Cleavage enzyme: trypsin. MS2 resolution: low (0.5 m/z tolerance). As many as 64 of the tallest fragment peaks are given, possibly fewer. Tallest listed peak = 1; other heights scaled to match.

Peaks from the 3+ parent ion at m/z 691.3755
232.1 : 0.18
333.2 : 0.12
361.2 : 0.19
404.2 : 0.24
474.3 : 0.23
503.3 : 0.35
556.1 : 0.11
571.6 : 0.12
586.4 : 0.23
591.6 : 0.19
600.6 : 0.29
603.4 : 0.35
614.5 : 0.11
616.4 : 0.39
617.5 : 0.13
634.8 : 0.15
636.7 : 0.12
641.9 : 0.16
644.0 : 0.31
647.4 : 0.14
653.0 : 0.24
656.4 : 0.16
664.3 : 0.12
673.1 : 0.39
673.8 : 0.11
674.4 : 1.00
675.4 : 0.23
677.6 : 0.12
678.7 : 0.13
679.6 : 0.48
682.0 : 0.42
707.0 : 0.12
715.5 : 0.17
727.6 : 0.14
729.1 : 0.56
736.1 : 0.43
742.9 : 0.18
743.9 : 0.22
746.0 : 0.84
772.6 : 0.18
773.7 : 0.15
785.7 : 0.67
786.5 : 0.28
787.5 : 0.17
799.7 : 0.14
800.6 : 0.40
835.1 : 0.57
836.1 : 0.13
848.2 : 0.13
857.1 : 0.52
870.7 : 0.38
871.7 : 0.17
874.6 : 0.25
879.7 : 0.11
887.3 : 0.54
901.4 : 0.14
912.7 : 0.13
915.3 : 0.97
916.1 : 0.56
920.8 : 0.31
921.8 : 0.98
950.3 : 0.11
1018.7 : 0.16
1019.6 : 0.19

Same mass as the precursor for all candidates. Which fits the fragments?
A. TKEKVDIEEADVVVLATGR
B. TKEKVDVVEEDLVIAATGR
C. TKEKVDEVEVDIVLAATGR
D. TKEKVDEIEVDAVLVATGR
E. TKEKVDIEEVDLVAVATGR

D
Matched b and y ions: 14 for A, 15 for B, 15 for C, 19 for D and 16 for E.

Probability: 0.99
Peak assignments:
y2	232.1
y3	333.2
y4	404.2
y5	503.3
y6	616.4
y7	715.5
y9	901.4
y14^2	743.9
b11^2	644.0
b12^2	679.6
b13^2	729.1
b14^2	785.7
b15^2	835.1
b16^2	870.7
b17^2	920.8
b5 or b10^2	586.4
y6 M+1	617.5